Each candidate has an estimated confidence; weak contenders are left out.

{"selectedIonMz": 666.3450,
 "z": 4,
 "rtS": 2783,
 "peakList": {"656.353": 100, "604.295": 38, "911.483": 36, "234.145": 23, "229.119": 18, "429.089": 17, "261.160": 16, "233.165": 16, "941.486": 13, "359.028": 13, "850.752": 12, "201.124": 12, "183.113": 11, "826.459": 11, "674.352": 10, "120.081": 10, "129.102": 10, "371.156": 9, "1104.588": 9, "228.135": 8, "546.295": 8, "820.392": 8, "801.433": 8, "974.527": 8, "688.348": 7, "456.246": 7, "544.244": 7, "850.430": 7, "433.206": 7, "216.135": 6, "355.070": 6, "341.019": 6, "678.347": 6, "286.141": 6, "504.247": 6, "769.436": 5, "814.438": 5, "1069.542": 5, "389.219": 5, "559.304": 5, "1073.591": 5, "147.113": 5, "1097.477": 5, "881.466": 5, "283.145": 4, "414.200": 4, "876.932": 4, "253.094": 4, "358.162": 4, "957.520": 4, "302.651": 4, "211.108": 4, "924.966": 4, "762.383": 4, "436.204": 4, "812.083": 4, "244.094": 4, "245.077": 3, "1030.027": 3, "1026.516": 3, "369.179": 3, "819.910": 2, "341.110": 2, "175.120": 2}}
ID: IDENDVSKPLQIFHDPPLPASDSK
Estimated probability: 90%
Molecular formula: C118H184N30O40; Error: +8.4 ppm; Cleavages seen: 11 of 23; Source protein: Mediator of RNA polymerase II transcription subunit 14 (MED14, O60244); Observed mass: 2661.351 Da; Residues the ladder does not order: N4-K8, P9-H14, P17-L18, P19-A20, S21-D22
What each peak is: 120.081 immonium F, 129.102 y1-H2O+, 147.113 y1+, 201.124 a2+, 211.108 b2-H2O+, 216.135 y2-H2O+, 229.119 b2+, 234.145 y2+, 302.651 y6++, 358.162 b3+, 371.156 internal-PASD, 389.219 internal-QIF, 436.204 y4+, 456.246 y9++, 604.295 y6+, 812.083 y22+++, 814.438 y8+, 850.430 y23+++, 881.466 y16++, 911.483 y9+, 924.966 b16++, 1026.516 y10+, 1030.027 b18++, 1069.542 b19-H2O++

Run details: The sample originates from Homo sapiens. The protease used was trypsin. Ion dissociation was performed by HCD.